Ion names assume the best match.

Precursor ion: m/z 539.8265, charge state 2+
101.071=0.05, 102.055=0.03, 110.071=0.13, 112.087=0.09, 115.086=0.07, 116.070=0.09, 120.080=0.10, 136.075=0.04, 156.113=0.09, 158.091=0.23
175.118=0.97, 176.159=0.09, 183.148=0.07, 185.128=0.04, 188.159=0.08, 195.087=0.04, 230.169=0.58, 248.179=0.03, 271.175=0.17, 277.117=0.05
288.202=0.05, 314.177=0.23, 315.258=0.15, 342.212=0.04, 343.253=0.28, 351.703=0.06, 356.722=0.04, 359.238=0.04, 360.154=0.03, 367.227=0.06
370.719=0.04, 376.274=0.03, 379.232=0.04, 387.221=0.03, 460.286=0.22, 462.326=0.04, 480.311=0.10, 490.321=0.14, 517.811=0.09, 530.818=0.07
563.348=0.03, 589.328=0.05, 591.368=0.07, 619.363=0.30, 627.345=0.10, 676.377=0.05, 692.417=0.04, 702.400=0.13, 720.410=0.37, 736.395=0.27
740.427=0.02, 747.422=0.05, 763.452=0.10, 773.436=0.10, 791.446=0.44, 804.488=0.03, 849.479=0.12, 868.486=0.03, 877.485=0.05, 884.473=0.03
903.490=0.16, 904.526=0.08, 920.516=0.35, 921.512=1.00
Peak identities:
  102.055 E immonium
  112.087 R-NH3 immonium
  120.080 F immonium
  158.091 y1-NH3
  175.118 y1
  185.128 AL internal
  230.169 cleaved tag
  271.175 y2-NH3
  277.117 FE internal
  288.202 y2
  315.258 a1
  342.212 y3-NH3
  343.253 b1
  359.238 y3
  460.286 y4
  462.326 a2
  490.321 b2
  530.818 precursor-H2O^2
  589.328 y5
  591.368 a3
  619.363 b3
  692.417 a4
  702.400 b4-H2O
  720.410 b4
  736.395 y6
  763.452 a5
  773.436 b5-H2O
  791.446 b5
  904.526 b6
Candidate: (+229.16)-LFETALR
Chance of being right: 0.99
Modified residues: a TMT 6/10/11-plex tag on the N-terminus
Error: -0.1 ppm
Backbone bonds with an ion: 6 of 6
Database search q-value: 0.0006
Order taken from the database: none

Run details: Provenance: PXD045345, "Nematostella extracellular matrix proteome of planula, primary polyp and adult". Taxon: Nematostella vectensis. Experimental condition: material: decellularized mesoglea (extracellular matrix). Cleavage enzyme: trypsin. The peptides were measured on Q Exactive.